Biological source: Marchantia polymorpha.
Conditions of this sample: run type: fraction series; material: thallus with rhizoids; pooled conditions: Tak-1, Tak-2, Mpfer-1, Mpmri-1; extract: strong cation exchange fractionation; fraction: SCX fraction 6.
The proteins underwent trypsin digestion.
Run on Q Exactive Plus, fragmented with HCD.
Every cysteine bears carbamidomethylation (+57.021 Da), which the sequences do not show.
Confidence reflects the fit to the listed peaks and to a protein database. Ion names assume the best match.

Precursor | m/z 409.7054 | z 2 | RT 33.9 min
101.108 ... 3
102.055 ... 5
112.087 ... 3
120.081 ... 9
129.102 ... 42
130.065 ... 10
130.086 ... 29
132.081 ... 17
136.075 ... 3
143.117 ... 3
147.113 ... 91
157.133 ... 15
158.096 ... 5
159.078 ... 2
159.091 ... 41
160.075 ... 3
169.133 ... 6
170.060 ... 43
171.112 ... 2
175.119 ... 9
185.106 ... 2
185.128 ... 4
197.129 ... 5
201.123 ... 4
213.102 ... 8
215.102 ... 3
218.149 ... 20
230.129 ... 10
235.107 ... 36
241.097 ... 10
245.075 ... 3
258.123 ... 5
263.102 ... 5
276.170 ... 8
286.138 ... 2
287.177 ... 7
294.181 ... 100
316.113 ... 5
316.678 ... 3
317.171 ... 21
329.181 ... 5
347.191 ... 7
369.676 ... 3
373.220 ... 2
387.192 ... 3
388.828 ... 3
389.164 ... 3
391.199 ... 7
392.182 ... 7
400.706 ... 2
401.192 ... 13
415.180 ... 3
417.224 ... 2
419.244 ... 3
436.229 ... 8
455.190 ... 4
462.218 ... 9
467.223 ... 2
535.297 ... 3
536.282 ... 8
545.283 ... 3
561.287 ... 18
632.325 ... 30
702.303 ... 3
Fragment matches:
  147.113 y1
  218.149 y2
  347.191 y3
  462.218 y4
  561.287 y5
  632.325 y6
  258.123 b2
  129.102 y1-H2O
  130.086 y1-NH3
  201.123 y2-NH3
  329.181 y3-H2O
  230.129 a2
  401.192 prec-NH3++
  286.138 int AVD
  316.113 int DEA
  415.180 int AVDE
  101.108 imm(K)
  102.055 imm(E)
  159.091 imm(W)
Candidate sequences:
  WAVDEAK (99%)
Modifications: none | Chemical formula: C37H55N9O12 | Backbone bonds with an ion: 6 of 6 | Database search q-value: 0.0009 | Observed mass: 817.396 Da | Order not fixed by the main ion series: none